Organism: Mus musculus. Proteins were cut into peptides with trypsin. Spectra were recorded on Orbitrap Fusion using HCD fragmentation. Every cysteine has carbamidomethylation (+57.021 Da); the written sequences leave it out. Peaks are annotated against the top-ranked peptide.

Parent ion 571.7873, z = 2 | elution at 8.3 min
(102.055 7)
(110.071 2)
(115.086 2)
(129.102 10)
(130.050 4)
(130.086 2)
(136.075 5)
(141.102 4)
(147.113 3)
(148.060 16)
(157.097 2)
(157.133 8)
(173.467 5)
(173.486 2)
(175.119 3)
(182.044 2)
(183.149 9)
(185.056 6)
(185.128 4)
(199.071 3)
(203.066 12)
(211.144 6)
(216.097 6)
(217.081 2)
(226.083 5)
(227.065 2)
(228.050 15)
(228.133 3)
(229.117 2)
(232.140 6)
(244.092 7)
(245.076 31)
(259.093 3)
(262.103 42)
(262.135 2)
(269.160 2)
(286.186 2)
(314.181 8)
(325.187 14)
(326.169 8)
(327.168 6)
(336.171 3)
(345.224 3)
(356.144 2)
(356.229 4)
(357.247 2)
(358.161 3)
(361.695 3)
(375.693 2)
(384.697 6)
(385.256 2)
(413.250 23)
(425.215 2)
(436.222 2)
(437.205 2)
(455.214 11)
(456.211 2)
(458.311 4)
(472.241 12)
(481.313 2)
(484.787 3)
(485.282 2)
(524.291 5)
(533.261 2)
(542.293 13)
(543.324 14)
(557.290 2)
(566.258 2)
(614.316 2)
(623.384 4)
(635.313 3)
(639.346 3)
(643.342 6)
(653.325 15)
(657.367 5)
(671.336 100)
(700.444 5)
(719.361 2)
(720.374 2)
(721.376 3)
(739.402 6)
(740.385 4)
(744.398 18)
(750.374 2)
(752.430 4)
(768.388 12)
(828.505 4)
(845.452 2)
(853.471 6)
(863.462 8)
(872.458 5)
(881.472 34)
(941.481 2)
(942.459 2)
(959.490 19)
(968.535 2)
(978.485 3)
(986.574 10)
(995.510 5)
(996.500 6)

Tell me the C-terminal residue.
Glutamate (E).

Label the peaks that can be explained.
102.055 is imm. E; 130.050 is y1-18; 148.060 is y1; 183.149 is internal PL-28; 211.144 is internal PL; 228.133 is internal LN; 229.117 is internal VE; 244.092 is y2-18; 245.076 is y2-17; 259.093 is internal EE; 262.103 is y2; 286.186 is a2; 314.181 is b2; 325.187 is internal PLN; 327.168 is b5-18^2+; 336.171 is b5^2+; 356.144 is internal EEP; 358.161 is y3-17; 375.693 is b6-18^2+; 384.697 is b6^2+; 385.256 is a3; 413.250 is b3; 455.214 is y4-17; 472.241 is y4; 542.293 is b4; 643.342 is a5; 653.325 is b5-18; 671.336 is b5; 750.374 is b6-18; 768.388 is b6; 853.471 is a7; 863.462 is b7-18; 881.472 is b7; 978.485 is b8-17; 995.510 is b8

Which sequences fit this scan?
* K[+114.0429]AVEEPLNE (confidence 99%)

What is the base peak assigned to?
The signal at m/z 671.336 corresponds to b5, namely the first 5 residues (KAVEE), charge 1+.

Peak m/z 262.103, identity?
Assignment for m/z 262.103: y2, i.e. the last 2 residues (NE), charge 1+.